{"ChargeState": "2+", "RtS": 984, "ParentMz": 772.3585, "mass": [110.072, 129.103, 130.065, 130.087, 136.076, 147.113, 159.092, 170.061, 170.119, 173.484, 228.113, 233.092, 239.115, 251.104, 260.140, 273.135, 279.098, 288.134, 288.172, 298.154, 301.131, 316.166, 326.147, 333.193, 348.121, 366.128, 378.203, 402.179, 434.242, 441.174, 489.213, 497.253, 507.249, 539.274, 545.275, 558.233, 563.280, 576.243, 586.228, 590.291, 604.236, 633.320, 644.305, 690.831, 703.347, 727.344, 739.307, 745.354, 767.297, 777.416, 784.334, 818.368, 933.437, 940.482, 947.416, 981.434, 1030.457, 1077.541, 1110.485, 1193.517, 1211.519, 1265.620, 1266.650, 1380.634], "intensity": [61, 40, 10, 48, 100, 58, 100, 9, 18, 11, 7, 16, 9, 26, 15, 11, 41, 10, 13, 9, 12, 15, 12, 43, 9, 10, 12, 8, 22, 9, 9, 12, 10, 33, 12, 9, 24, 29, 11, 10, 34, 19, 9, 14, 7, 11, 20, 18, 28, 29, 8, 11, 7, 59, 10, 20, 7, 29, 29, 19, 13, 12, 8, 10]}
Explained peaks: {"136.076": "Y immonium", "159.092": "W immonium", "110.072": "H immonium", "940.482": "y6", "147.113": "y1", "130.087": "y1-NH3", "333.193": "y2", "279.098": "b2", "129.103": "y1-H2O", "604.236": "b5", "539.274": "y7++", "1077.541": "y7", "1110.485": "b8", "777.416": "y5", "576.243": "a5", "767.297": "b6", "251.104": "a2", "563.280": "y4", "434.242": "y3", "981.434": "b7", "739.307": "a6", "1193.517": "b9-H2O", "633.320": "y9++", "260.140": "internal-TW-CO", "316.166": "y2-NH3", "690.831": "y10++", "1211.519": "b9", "378.203": "internal-YK[+86.0368]", "1265.620": "y9", "545.275": "y4-H2O", "326.147": "internal-STH", "301.131": "internal-HY", "273.135": "internal-HY-CO", "586.228": "b5-H2O", "507.249": "internal-YK[+86.0368]E", "366.128": "b3", "1380.634": "y10", "288.134": "internal-TW", "441.174": "internal-DSTH", "348.121": "b3-H2O", "489.213": "internal-STHY", "239.115": "internal-TH", "644.305": "internal-HYK[+86.0368]E", "402.179": "internal-THY"}
Best hit: YDSTHYK[+86.0368]ETWK (90%)
Modifications: hydroxyisobutyrylation on K7 | Calculated mass: 1542.6991 Da | Intensity explained: 84% | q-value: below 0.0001 | Measured neutral mass: 1542.702 Da | Residues the ladder does not order: none

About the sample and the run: The origin of the sample is Mus musculus. Digestion enzyme: trypsin. Instrument: Q Exactive Plus, HCD.